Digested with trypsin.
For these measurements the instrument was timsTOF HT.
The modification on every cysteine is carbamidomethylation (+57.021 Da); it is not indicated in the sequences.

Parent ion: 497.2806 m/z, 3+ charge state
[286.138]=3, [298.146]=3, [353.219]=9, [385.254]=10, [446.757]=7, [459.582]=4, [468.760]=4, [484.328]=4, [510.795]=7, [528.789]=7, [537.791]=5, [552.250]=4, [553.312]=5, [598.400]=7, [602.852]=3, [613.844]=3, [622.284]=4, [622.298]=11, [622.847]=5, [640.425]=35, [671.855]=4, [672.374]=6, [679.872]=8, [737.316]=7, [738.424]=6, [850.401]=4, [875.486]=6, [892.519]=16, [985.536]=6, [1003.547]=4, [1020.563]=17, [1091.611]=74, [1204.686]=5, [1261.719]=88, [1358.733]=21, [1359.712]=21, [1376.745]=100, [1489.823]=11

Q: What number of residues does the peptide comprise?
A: 13 residues long.

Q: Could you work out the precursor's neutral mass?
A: 1488.820 Da, from (m/z − 1.00728) × 3.

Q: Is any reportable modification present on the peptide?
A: Modifications to report: none.

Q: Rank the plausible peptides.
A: LDGLAQHDVRPLR
Confidence: 0.99

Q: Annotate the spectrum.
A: 286.138 -> b3, 385.254 -> y3, 446.757 -> y7^2, 459.582 -> y12^3, 510.795 -> y8^2, 537.791 -> y9-17^2, 602.852 -> y10^2, 622.847 -> y11-17^2, 640.425 -> y5, 679.872 -> y12-18^2, 738.424 -> y6-17, 850.401 -> b8, 875.486 -> y7-17, 892.519 -> y7, 1003.547 -> y8-17, 1020.563 -> y8, 1091.611 -> y9, 1204.686 -> y10, 1261.719 -> y11, 1358.733 -> y12-18, 1359.712 -> y12-17, 1376.745 -> y12, 1489.823 -> precursor